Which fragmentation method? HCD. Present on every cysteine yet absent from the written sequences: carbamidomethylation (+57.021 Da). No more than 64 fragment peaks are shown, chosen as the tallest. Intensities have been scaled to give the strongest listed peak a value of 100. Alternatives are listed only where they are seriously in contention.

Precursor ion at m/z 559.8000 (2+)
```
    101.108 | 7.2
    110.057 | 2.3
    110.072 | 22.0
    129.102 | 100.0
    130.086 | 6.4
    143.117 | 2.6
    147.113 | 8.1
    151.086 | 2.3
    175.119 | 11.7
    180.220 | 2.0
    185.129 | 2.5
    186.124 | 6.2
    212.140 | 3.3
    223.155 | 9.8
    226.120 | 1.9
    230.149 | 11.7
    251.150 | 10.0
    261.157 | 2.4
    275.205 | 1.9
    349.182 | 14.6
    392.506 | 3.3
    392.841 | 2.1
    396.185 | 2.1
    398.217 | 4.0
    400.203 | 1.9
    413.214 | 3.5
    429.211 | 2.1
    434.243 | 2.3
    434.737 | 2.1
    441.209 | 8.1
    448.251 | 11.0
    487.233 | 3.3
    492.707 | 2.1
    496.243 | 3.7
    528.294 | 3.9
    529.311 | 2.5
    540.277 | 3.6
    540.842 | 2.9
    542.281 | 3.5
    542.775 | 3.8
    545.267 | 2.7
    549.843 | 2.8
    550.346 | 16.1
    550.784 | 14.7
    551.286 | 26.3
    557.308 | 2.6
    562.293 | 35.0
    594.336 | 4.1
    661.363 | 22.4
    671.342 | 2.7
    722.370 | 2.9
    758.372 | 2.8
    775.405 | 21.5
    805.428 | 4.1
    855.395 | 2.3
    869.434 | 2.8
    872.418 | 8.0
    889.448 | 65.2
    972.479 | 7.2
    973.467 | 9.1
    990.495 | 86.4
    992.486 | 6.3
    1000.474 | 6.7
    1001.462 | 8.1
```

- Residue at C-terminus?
  Arginine (R)

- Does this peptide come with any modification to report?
  No, none.

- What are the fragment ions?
  y1 +R 175.119
y3 +SS 349.182
y4 +V 448.251
y5 +N 562.293
y6 +V 661.363
y7 +N 775.405
y8 +N 889.448
y9 +T 990.495
b2 +KT 230.149
b5 +NNV 557.308
b6 +N 671.342
y5-17 545.267
y7-17 758.372
y8-17 872.418
y9-18 972.479
y9-17 973.467
y9-17^2+ 487.233
b2-18 212.140
b4-17 441.209
b5-17 540.277
a1 101.108
a5 529.311
precursor-17^2+ 551.286
TNNV internal 429.211

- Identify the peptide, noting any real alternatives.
  KTNNVNVSSR [secure]

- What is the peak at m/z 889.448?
  The identity of the m/z 889.448 peak is y8: the last 8 residues (NNVNVSSR), charge 1+.

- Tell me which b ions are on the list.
  b2, b5 and b6.